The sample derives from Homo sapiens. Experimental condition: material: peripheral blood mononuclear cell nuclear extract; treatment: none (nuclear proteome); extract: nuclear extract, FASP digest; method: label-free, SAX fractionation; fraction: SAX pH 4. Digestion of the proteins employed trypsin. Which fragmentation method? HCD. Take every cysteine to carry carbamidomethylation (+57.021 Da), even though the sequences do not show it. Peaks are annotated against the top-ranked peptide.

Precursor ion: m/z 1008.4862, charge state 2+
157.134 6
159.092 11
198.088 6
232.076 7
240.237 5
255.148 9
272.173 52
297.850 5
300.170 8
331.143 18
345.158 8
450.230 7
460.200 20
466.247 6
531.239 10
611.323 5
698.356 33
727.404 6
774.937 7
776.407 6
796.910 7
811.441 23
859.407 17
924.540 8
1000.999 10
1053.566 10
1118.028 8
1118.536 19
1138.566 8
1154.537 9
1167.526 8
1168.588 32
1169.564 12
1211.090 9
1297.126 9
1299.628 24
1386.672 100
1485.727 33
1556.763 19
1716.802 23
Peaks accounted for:
272.173	y2+ +PR
611.323	y5+ +TTH
698.356	y6+ +S
811.441	y7+ +L
924.540	y8+ +L
1053.566	y9+ +E
1168.588	y10+ +D
1299.628	y11+ +M
1386.672	y12+ +S
1485.727	y13+ +V
1556.763	y14+ +A
1716.802	y15+ +C
300.170	b2+ +WL
460.200	b3+ +C
531.239	b4+ +A
255.148	y2-NH3+
232.076	int CA
331.143	int CAV
345.158	int LCA
159.092	imm. W
Assignment: WLCAVSMDELLSTTHPR (prob. 0.99)
Mods: only the fixed ones; Elemental formula: C87H138N24O27S2; Calculated monoisotopic mass: 2014.9605 Da; Error: -1.3 ppm; Bond coverage: 12 of 16; Organism: Homo sapiens; Observed mass: 2014.958 Da